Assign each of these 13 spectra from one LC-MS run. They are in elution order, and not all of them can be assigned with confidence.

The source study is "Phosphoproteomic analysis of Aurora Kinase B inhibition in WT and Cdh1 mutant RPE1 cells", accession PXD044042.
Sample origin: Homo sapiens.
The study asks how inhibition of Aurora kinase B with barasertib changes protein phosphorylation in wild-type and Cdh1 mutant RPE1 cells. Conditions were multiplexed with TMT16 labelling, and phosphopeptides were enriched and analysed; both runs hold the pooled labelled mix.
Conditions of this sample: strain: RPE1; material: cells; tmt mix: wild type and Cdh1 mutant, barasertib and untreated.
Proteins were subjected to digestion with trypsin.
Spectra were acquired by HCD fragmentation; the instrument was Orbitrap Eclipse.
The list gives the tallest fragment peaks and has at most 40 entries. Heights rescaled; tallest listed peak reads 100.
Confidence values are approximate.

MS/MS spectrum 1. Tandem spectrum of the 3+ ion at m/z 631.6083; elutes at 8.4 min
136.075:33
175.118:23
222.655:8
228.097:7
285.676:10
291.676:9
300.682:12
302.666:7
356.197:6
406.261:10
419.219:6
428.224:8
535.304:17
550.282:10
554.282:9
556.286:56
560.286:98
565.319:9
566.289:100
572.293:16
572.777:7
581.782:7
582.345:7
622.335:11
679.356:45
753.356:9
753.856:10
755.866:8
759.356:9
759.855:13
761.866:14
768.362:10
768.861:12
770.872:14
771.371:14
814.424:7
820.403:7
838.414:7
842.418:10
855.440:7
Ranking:
1. (tmtpro)-TESGYGS(ph)ESS(ph)LRR: low
2. (tmtpro)-TESGYGS(ph)ES(ph)SLRR: very low
3. (tmtpro)-TESGYGSES(ph)S(ph)LRR: very low
The doubt is over which residue is modified.
From protein: Ceramide transfer protein (CERT1, Q9Y5P4)
Fragment assignments for the first candidate: 136.075 imm(Y); 175.118 y1; 222.655 y3++; 300.682 y5-H3PO4++; 406.261 b1; 535.304 b2; 622.335 b3; 679.356 b4; 814.424 a5; 842.418 b5

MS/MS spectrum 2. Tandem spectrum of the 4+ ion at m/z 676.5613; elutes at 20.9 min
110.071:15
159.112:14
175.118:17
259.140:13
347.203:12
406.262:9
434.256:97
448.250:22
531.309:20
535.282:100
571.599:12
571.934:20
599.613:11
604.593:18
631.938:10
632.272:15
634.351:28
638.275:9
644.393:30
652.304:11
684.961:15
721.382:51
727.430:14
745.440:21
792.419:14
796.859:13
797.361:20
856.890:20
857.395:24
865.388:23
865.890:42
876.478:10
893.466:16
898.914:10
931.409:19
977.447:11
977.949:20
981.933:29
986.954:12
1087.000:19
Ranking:
1. (tmtpro)-EPLTMHS(ph)DREDDTASVSTATR: high
Modifications: a TMTpro tag on the N-terminus and phosphorylation on S7
Share of listed intensity explained: 71%
Backbone bonds with an ion: 13 of 20
From protein: Kin of IRRE-like protein 1 (KIRREL1, Q96J84)
Fragment assignments: 110.071 imm(H); 175.118 y1; 259.140 y2-NH3; 347.203 y3; 406.262 a1; 434.256 b1; 448.250 y4; 531.309 b2; 535.282 y5; 634.351 y6; 644.393 b3; 721.382 y7; 727.430 b4-H2O; 745.440 b4; 792.419 y8; 796.859 y15-H3PO4++; 797.361 y15-H3PO4++ isotope; 856.890 b12-H3PO4++; 857.395 b12-H3PO4++ isotope; 865.388 y16-H3PO4++; 865.890 y16-H3PO4++ isotope; 876.478 b5; 893.466 y9

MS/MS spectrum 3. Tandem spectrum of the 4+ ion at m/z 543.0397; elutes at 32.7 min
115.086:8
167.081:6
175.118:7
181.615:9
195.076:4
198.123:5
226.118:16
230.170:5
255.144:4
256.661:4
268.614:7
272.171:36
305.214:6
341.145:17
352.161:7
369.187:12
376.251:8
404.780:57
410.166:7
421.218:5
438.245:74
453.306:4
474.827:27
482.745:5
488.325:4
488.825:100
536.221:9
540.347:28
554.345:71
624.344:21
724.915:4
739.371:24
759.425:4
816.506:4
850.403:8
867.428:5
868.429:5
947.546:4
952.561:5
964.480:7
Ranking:
1. (tmtpro)-AK(tmtpro)PAMPQDSVPS(ph)PR: high
Modifications: a TMTpro tag on the N-terminus, a TMTpro tag on K2 and phosphorylation on S12
Share of listed intensity explained: 76%
Backbone bonds with an ion: 8 of 13
From protein: ATP-citrate synthase (ACLY, P53396)
Fragment assignments: 175.118 y1; 198.123 PQ-CO internal; 226.118 PQ internal; 255.144 y2-NH3; 268.614 y4++; 272.171 y2; 305.214 whole tag; 341.145 PQD internal; 376.251 b1; 404.780 b2++; 438.245 y4-H3PO4; 453.306 b3++; 482.745 y9-H3PO4++; 488.825 b4++; 536.221 y4; 554.345 b5++; 624.344 y6-H3PO4; 739.371 y7-H3PO4; 867.428 y8-H3PO4; 868.429 y8-H3PO4 isotope; 964.480 y9-H3PO4

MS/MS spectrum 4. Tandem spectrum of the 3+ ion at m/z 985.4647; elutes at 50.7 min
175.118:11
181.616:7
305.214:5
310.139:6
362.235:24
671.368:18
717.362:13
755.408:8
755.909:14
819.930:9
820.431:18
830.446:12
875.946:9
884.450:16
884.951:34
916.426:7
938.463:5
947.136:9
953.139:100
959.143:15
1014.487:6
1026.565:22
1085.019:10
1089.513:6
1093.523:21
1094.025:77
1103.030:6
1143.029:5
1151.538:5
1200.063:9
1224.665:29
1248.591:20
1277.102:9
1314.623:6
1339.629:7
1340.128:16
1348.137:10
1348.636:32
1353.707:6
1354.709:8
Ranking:
1. (tmtpro)-GPPDFS(ph)SDEEREPTPVLGSGAAAAGR: low
2. (tmtpro)-GPPDFSS(ph)DEEREPTPVLGSGAAAAGR: very low
The doubt is over which residue is modified.
From protein: Lamina-associated polypeptide 2, isoform alpha (TMPO, P42166)
Fragment assignments for the first candidate: 175.118 y1; 305.214 whole tag; 310.139 PPD internal; 362.235 b1; 671.368 b4; 717.362 y9; 755.408 y16++; 755.909 y16++ isotope; 819.930 y17++; 820.431 y17++ isotope; 830.446 y10; 884.450 y18++; 884.951 y18++ isotope; 1026.565 y12; 1089.513 b8-H3PO4; 1093.523 y22-H3PO4++; 1224.665 y14; 1353.707 y15; 1354.709 y15 isotope

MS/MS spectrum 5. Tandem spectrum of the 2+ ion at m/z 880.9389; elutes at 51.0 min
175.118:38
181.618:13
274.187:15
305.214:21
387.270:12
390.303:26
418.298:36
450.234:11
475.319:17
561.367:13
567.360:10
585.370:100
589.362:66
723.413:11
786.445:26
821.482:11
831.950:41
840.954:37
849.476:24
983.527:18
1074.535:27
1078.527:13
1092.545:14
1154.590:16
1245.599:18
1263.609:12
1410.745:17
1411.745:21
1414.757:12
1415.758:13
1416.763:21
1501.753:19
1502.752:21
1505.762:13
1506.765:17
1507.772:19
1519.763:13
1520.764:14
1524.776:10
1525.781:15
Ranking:
1. (tmtpro)-LGNPYC(cam)S(ph)PTLVR: high
Modifications: a TMTpro tag on the N-terminus, carbamidomethylation on C6 and phosphorylation on S7
Share of listed intensity explained: 56%
Backbone bonds with an ion: 8 of 11
From protein: SH2 domain-containing protein 5 (SH2D5, Q6ZV89)
Fragment assignments: 175.118 y1; 274.187 y2; 305.214 whole tag; 387.270 y3; 390.303 a1; 418.298 b1; 475.319 b2; 561.367 a3; 567.360 y5-H2O; 585.370 y5; 589.362 b3; 821.482 a5; 831.950 precursor-H3PO4++; 849.476 b5; 1074.535 y9-H3PO4; 1078.527 b7-H3PO4; 1245.599 y11-H3PO4

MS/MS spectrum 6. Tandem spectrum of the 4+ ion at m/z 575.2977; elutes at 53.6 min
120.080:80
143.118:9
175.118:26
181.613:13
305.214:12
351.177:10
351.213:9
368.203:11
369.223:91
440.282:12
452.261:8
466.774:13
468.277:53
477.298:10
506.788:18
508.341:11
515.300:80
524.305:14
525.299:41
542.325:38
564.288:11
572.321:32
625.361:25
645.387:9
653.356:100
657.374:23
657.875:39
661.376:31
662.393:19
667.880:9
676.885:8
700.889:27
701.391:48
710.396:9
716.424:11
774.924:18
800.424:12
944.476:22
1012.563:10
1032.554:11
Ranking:
1. (tmtpro)-YGQFSGLNPGGRPIT(ph)PPR: high
Modifications: a TMTpro tag on the N-terminus and phosphorylation on T15
Share of listed intensity explained: 69%
Backbone bonds with an ion: 8 of 17
From protein: Serine/threonine-protein phosphatase PP1-alpha catalytic subunit (PPP1CA, P62136)
Fragment assignments: 120.080 imm(F); 175.118 y1; 305.214 whole tag; 351.213 y3-H2O; 368.203 PGGR internal; 369.223 y3; 440.282 a1; 452.261 y4-H3PO4; 466.774 y9-H3PO4++; 468.277 b1; 515.300 y10-H3PO4++; 525.299 b2; 564.288 y10++; 572.321 y11-H3PO4++; 625.361 a3; 653.356 b3; 657.374 y13-H3PO4++; 662.393 y6-H3PO4; 700.889 y14-H3PO4++; 800.424 b4; 944.476 b6

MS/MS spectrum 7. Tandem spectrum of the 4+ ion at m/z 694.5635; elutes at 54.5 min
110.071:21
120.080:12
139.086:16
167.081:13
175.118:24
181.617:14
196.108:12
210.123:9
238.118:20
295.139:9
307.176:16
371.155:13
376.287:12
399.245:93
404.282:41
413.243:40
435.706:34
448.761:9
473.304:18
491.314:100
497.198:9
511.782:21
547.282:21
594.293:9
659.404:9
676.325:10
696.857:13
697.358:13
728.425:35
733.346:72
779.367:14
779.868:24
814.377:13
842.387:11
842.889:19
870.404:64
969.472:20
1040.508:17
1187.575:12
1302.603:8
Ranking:
1. (tmtpro)-VSPAS(ph)PAGS(ph)PSADFAVHGESLGDR: high
Modifications: a TMTpro tag on the N-terminus, phosphorylation on S5 and phosphorylation on S9
Share of listed intensity explained: 66%
Backbone bonds with an ion: 13 of 23
From protein: Endosome-associated-trafficking regulator 1 (ENTR1, Q96C92)
Fragment assignments: 110.071 imm(H); 120.080 imm(F); 175.118 y1; 371.155 PSAD internal; 376.287 a1; 404.282 b1; 435.706 y8++; 473.304 b2-H2O; 491.314 b2; 547.282 y5; 594.293 y11++; 659.404 b4; 676.325 y6; 728.425 b5-H3PO4; 733.346 y7; 779.367 y15++; 779.868 y15++ isotope; 842.387 y17-H3PO4++; 842.889 y17-H3PO4++ isotope; 870.404 y8; 969.472 y9; 1040.508 y10; 1187.575 y11; 1302.603 y12

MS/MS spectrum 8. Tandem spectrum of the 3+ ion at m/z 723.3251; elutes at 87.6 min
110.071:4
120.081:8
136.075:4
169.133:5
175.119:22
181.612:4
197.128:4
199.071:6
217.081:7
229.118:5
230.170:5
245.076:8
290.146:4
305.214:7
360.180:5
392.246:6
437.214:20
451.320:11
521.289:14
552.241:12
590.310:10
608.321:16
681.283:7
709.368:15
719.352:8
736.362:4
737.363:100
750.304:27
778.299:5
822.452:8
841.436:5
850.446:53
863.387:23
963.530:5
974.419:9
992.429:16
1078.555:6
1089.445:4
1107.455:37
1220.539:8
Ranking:
1. (tmtpro)-SESELIDELS(ph)EDFDR: high
Modifications: a TMTpro tag on the N-terminus and phosphorylation on S10
Share of listed intensity explained: 87%
Backbone bonds with an ion: 12 of 14
From protein: Calpastatin (CAST, P20810)
Fragment assignments: 120.081 imm(F); 175.119 y1; 199.071 ES-H2O internal; 217.081 ES internal; 229.118 ID internal; 245.076 DE internal; 290.146 y2; 305.214 whole tag; 392.246 b1; 437.214 y3; 521.289 b2; 552.241 y4; 590.310 b3-H2O; 608.321 b3; 681.283 y5; 709.368 a4; 719.352 b4-H2O; 737.363 b4; 750.304 y6-H3PO4; 822.452 a5; 850.446 b5; 863.387 y7-H3PO4; 963.530 b6; 992.429 y8-H3PO4; 1078.555 b7; 1107.455 y9-H3PO4; 1220.539 y10-H3PO4

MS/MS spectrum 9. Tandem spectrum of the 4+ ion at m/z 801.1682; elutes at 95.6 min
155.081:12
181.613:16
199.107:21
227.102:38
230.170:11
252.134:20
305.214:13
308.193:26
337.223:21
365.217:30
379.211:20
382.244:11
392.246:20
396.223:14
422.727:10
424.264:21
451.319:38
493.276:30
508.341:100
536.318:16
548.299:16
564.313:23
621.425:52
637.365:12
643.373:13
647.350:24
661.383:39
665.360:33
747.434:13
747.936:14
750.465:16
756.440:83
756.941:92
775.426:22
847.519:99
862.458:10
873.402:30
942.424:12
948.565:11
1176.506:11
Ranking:
1. (tmtpro)-SSS(ph)LNSTDSGSGLLPPGLQATPELGK(tmtpro): low
2. (tmtpro)-SS(ph)SLNSTDSGSGLLPPGLQATPELGK(tmtpro): low
The doubt is over which residue is modified.
From protein: Tectonin beta-propeller repeat-containing protein 2 (TECPR2, O15040)
Fragment assignments for the first candidate: 155.081 PG internal; 199.107 TP internal; 227.102 PE internal; 252.134 PPG internal; 305.214 whole tag; 365.217 LPPG internal; 392.246 b1; 396.223 PGLQ internal; 424.264 y5++; 451.319 y1; 493.276 PPGLQ internal; 508.341 y2; 548.299 b3-H3PO4; 564.313 PPGLQA internal; 621.425 y3; 661.383 b4-H3PO4; 747.434 y12-H2O++; 747.936 y12-H2O++ isotope; 750.465 y4; 756.440 y12++; 756.941 y12++ isotope; 775.426 b5-H3PO4; 847.519 y5; 862.458 b6-H3PO4; 873.402 b5; 942.424 b6-H2O; 948.565 y6; 1176.506 b8

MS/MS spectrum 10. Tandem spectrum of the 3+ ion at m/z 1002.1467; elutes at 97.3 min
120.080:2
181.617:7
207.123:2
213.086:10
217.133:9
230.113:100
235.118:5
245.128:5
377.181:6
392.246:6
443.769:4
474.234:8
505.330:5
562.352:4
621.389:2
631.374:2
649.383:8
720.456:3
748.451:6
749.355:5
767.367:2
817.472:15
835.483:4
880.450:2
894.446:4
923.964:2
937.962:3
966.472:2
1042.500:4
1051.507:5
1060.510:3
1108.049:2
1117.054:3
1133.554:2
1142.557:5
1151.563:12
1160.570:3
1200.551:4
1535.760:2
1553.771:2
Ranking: no confident match

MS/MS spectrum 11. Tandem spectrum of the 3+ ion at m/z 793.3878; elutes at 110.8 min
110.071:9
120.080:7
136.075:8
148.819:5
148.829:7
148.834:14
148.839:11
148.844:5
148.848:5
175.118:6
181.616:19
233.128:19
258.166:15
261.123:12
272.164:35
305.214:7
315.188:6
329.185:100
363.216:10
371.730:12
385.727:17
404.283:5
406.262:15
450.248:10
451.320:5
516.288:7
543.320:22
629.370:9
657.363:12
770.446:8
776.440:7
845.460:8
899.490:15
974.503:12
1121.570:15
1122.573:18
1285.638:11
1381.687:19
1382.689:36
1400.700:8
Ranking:
1. (tmtpro)-THNLEPYFES(ph)FINNLR: high
Modifications: a TMTpro tag on the N-terminus and phosphorylation on S10
Share of listed intensity explained: 71%
Backbone bonds with an ion: 9 of 15
From protein: Keratin, type II cytoskeletal 1 (KRT1, P04264)
Fragment assignments: 110.071 imm(H); 120.080 imm(F); 136.075 imm(Y); 175.118 y1; 233.128 PY-CO internal; 261.123 PY internal; 272.164 b2++; 305.214 whole tag; 315.188 y5++; 329.185 b3++; 385.727 b4++; 406.262 b1; 450.248 b5++; 516.288 y4; 543.320 b2; 629.370 y5; 657.363 b3; 770.446 b4; 776.440 y6; 845.460 y7-H3PO4; 899.490 b5; 974.503 y8-H3PO4; 1121.570 y9-H3PO4; 1122.573 y9-H3PO4 isotope; 1381.687 y11-H3PO4

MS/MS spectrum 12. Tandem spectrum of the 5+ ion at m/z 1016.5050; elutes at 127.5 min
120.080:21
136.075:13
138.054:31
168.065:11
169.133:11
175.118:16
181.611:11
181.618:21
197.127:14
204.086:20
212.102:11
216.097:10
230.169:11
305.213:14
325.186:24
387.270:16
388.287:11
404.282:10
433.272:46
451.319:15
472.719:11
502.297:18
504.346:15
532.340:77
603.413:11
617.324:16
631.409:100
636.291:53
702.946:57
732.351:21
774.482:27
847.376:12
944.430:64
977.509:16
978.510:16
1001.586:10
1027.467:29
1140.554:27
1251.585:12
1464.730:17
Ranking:
1. (tmtpro)-QVVPPFK(tmtpro)PNISGEFGLDNFDSQFTNEPVQLT(ph)PDDDDIVR: fairly high
Modifications: a TMTpro tag on the N-terminus, a TMTpro tag on K7 and phosphorylation on T31
Share of listed intensity explained: 74%
Backbone bonds with an ion: 13 of 38
From protein: Protein kinase C iota type (PRKCI, P41743)
Fragment assignments: 120.080 imm(F); 169.133 VP-CO internal; 175.118 y1; 197.127 VP internal; 212.102 PN internal; 216.097 SQ internal; 305.213 whole tag; 325.186 PNI internal; 387.270 y3; 433.272 b1; 472.719 y8++; 502.297 y4; 504.346 a2; 532.340 b2; 603.413 a3; 617.324 y5; 631.409 b3; 702.946 b7++; 732.351 y6; 774.482 PPFK(tmtpro) internal; 847.376 y7; 944.430 y8; 1001.586 b13++; 1027.467 y17++; 1140.554 y10-H3PO4; 1464.730 y13-H3PO4

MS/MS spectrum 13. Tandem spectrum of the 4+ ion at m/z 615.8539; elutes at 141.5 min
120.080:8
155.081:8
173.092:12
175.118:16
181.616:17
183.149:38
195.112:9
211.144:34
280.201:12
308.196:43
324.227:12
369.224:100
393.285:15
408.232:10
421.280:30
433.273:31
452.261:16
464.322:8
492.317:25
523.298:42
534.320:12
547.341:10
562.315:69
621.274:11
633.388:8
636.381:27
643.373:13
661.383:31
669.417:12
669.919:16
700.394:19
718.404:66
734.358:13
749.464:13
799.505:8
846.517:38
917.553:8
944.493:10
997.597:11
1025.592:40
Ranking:
1. (tmtpro)-QEVGPPLPPLLAPLIAT(ph)PPR: high
Modifications: a TMTpro tag on the N-terminus and phosphorylation on T17
Share of listed intensity explained: 89%
Backbone bonds with an ion: 10 of 19
From protein: Little elongation complex subunit 1 (ICE1, Q9Y2F5)
Fragment assignments: 155.081 GP internal; 175.118 y1; 183.149 PL-CO internal; 195.112 PP internal; 211.144 PL internal; 308.196 PPL internal; 324.227 PLL internal; 369.224 y3; 421.280 LPPL internal; 433.273 b1; 452.261 y4-H3PO4; 492.317 PPLLA internal; 523.298 y5-H3PO4; 534.320 a2; 562.315 b2; 621.274 y5; 633.388 a3; 636.381 y6-H3PO4; 643.373 b3-H2O; 661.383 b3; 669.417 y13-H3PO4++; 669.919 y13-H3PO4++ isotope; 700.394 b4-H2O; 718.404 b4; 734.358 y6; 749.464 y7-H3PO4; 846.517 y8-H3PO4; 917.553 y9-H3PO4; 944.493 y8; 997.597 a7; 1025.592 b7